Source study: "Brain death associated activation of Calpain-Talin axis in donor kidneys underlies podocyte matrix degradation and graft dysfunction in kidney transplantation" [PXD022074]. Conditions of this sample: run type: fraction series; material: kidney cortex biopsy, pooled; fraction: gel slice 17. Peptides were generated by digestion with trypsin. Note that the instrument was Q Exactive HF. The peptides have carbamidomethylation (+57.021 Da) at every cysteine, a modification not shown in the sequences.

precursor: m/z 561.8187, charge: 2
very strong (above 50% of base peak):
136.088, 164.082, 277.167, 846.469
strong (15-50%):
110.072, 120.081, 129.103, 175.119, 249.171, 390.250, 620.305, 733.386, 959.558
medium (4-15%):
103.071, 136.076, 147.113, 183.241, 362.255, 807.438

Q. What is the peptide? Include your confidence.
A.
1) (+26.02)-HLLIGVSSDR, 90%

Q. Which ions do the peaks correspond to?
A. imm. H at 110.072, a1 at 136.088, b1 at 164.082, y1 at 175.119, a2 at 249.171, b2 at 277.167, a3 at 362.255, b3 at 390.250, y6 at 620.305, y7 at 733.386, y8 at 846.469, y9 at 959.558

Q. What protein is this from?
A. ATP synthase F(1) complex subunit gamma, mitochondrial (ATP5F1C, P36542), residues 91 to 100.

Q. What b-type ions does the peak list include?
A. b1, b2 and b3.

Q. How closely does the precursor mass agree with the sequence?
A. Calculation gives m/z 561.8169, hence an error of +3.2 ppm.